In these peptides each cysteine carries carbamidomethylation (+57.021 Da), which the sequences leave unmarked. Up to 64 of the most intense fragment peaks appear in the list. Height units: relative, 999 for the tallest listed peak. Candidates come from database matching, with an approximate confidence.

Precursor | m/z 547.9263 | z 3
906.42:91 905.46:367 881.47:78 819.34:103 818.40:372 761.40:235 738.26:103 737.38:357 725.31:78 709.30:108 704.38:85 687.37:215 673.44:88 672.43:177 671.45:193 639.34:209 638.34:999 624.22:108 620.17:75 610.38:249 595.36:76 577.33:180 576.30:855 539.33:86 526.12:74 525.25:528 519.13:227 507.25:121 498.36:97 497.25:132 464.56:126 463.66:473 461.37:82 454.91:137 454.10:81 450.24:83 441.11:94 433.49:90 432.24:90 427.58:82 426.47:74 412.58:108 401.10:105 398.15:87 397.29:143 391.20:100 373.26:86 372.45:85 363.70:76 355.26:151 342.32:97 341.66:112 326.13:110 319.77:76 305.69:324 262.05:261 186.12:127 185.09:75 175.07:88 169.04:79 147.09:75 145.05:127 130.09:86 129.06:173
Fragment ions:
* 147.09 = y1 +K
* 262.05 = y2 +D
* 391.20 = y3 +E
* 519.13 = y5 +GA
* 576.30 = y6 +G
* 704.38 = y7 +Q
* 761.40 = y8 +G
* 818.40 = y9 +G
* 905.46 = y10 +S
* 326.13 = b3 +MGH
* 397.29 = b4 +A
* 525.25 = b6 +GA
* 638.34 = b7 +I
* 319.77 = b7^2
* 737.38 = b8 +V
* 881.47 = b10 +SG
* 687.37 = y7-17
* 507.25 = b6-18
* 432.24 = b10-18^2
* 497.25 = a6
* 610.38 = a7
* 526.12 = b6 M+1
* 577.33 = y6 M+1
* 639.34 = b7 M+1
* 738.26 = b8 M+1
* 819.34 = y9 M+1
* 906.42 = y10 M+1
Best candidate: MGHAGAIVSGGQGGAEDK (prob. 99%)
Molecular formula: C66H108N22O25S | Calculated mass: 1640.7577 Da | Precursor mass error: -0.4 ppm | Explained intensity: 59% | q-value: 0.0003 | Protein: Succinate--CoA ligase subunit alpha (sucD, A0ABU5LLZ6) | Location: 249-266 | Measured neutral mass: 1640.757 Da

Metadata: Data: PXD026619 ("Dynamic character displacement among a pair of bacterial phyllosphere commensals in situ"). Organisms in this study: Rhizobium sp. Leaf68 and Sphingomonas sp. Leaf257. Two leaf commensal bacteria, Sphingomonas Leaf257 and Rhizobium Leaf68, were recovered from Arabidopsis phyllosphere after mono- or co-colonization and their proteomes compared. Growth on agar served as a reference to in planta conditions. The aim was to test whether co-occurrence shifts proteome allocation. Protease used: trypsin. Fragmentation: HCD; instrument: Orbitrap Fusion. Fragment masses are of low resolution, good to about 0.5 m/z.